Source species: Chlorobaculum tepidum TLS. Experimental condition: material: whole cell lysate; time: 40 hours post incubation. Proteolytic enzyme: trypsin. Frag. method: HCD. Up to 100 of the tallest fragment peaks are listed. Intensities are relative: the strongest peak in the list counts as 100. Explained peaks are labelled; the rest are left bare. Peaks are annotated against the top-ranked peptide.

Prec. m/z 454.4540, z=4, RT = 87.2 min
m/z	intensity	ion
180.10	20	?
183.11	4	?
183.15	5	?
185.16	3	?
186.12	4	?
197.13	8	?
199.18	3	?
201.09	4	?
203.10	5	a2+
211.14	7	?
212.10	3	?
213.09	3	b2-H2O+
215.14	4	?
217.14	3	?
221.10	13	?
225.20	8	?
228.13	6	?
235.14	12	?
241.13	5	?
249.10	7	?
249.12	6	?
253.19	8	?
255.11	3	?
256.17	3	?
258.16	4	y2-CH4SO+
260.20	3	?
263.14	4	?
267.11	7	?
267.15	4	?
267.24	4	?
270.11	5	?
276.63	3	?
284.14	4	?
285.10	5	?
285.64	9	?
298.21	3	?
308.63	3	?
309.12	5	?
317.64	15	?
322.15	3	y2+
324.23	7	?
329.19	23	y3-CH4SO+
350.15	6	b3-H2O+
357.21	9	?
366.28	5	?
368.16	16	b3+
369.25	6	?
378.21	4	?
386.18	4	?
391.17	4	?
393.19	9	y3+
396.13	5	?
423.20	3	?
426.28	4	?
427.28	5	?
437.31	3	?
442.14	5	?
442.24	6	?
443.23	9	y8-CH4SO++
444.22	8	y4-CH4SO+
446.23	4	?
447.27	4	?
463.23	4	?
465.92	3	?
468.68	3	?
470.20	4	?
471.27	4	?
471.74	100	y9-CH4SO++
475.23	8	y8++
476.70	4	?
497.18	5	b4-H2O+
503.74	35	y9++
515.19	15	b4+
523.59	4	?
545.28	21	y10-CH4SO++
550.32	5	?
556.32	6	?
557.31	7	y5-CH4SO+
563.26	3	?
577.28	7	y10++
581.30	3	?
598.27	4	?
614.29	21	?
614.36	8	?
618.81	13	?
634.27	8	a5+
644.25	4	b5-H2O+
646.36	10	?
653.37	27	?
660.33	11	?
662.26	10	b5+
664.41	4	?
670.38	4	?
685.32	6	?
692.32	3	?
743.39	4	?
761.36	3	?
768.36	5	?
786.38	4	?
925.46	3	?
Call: TEHM(ox)FFGGDRIDAM(ox)R
Reliability: 0.99
PTMs: oxidation on M4 and oxidation on M14
Molecular formula: C76H115N23O25S2
Calculated monoisotopic mass: 1813.7876 Da
Share of listed intensity explained: 39%